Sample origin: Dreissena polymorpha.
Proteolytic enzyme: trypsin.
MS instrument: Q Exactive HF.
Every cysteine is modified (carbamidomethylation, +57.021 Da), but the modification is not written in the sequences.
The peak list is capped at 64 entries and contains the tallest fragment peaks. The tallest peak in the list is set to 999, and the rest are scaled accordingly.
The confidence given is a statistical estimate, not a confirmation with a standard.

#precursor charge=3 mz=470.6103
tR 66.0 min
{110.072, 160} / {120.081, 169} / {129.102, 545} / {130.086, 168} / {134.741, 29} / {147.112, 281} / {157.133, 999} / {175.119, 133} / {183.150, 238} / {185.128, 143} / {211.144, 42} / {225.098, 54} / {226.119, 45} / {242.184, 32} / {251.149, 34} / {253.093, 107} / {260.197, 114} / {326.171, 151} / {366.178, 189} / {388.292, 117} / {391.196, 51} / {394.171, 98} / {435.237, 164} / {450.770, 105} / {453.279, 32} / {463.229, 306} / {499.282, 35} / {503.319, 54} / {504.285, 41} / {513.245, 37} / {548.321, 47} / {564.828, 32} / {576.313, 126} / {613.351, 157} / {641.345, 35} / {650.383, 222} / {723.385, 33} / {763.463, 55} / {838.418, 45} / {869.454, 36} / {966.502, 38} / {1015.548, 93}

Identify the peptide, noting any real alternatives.
AIPLDHIFDKIK
Confidence: high, 99%
Not ruled out: none close

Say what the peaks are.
{"imm. H": 110.07, "imm. F": 120.08, "y1-18": 129.10, "y1-17": 130.09, "y1": 147.11, "a2": 157.13, "int IP-28": 183.15, "b2": 185.13, "int IP": 211.14, "int DH-28": 225.10, "y2-18": 242.18, "int HI": 251.15, "int DH": 253.09, "y2": 260.20, "int PLD": 326.17, "int LDH": 366.18, "y3": 388.29, "int FDK": 391.20, "y7(2+)": 450.77, "int PLDH": 463.23, "y8-18(2+)": 499.28, "y4": 503.32, "int IFDK": 504.29, "int DHIF": 513.25, "y9(2+)": 564.83, "int PLDHI": 576.31, "y10(2+)": 613.35, "y5": 650.38, "int PLDHIF": 723.39, "y6": 763.46, "y8": 1015.55}

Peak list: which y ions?
y1, y2, y3, y4, y5, y6, y7, y8, y9 and y10.